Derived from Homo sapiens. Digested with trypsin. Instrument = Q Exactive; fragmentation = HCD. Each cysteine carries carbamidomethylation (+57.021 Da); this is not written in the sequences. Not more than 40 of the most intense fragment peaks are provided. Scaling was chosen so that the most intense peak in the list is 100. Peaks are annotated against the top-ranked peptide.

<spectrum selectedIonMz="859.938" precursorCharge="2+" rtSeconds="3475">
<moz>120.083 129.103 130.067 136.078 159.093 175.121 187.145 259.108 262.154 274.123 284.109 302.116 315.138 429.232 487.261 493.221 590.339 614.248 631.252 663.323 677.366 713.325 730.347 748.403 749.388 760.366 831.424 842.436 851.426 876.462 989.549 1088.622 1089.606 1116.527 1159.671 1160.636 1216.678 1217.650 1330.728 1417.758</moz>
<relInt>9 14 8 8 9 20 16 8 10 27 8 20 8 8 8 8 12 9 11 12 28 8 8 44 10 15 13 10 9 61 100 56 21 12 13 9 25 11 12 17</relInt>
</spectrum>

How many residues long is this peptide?
Length: 16 residues.

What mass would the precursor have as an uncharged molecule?
1717.861 Da, i.e. (m/z − 1.00728) × 2.

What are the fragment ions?
y1+ (175.121) | y2+ (262.154) | y5+ (590.339) | y6+ (677.366) | y7+ (748.403) | y8+ (876.462) | y9+ (989.549) | y10+ (1088.622) | y12+ (1216.678) | y13+ (1330.728) | y14+ (1417.758) | b2+ (302.116) | b6+ (631.252) | b2-H2O+ (284.109) | a2+ (274.123) | parent-NH3++ (851.426) | internal SNG (259.108) | imm(W) (159.093)

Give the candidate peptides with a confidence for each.
  DWSNGAVLQASSQLSR, probability 99%